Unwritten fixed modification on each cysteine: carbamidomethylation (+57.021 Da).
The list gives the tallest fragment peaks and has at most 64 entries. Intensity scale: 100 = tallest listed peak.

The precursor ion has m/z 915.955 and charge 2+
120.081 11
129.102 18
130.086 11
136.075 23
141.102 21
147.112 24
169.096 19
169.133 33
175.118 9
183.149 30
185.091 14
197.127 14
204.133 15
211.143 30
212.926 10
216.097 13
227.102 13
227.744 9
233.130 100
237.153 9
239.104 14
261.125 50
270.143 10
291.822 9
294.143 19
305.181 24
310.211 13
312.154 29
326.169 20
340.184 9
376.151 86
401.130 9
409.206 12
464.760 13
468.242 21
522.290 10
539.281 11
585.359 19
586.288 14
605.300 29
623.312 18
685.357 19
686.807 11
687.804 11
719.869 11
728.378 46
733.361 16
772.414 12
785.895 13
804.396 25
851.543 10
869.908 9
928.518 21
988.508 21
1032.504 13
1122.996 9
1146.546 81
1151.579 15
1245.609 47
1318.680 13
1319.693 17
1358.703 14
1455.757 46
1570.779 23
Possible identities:
#1 M[+15.9949]IDPLVNDLAQHYTGK (almost certain, 99%)
PTMs: oxidation on M1; Elemental formula: C80H127N21O26S; Calculated mass: 1829.8982 Da; Bond coverage: 13 of 15; Order not fixed by the main ion series: M1-I2, D8-L9
Peaks accounted for:
ion	m/z
y(1)-H2O	129.102
y(1)-NH3	130.086
Imm-Y	136.075
y(1)	147.112
PL-CO internal	183.149
b(2)-CH4SO	197.127
y(2)	204.133
PL internal	211.143
a(2)	233.130
b(2)	261.125
y(3)	305.181
PLV internal	310.211
b(3)-CH4SO	312.154
IDP internal	326.169
b(3)	376.151
b(4)-CH4SO	409.206
y(4)	468.242
b(5)-CH4SO	522.290
PLVND internal	539.281
b(5)	586.288
y(5)	605.300
y(11)^2	623.312
b(6)	685.357
y(13)-NH3^2	719.869
y(13)^2	728.378
y(6)	733.361
y(14)^2	785.895
y(7)	804.396
y(9)	1032.504
y(10)	1146.546
y(11)	1245.609
y(12)	1358.703
y(13)	1455.757
y(14)	1570.779

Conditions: Recorded for this sample: organism: Arabidopsis thaliana; strain: Col-0; material: purified chloroplasts from rosette leaves; time: about 9 weeks after sowing; medium: potting mix, short day (10 h light); extract: PreOmics iST lysis, S-trap tryptic digest. The enzyme used for digestion was trypsin. Fragment spectra were generated by HCD and measured on Q Exactive HF.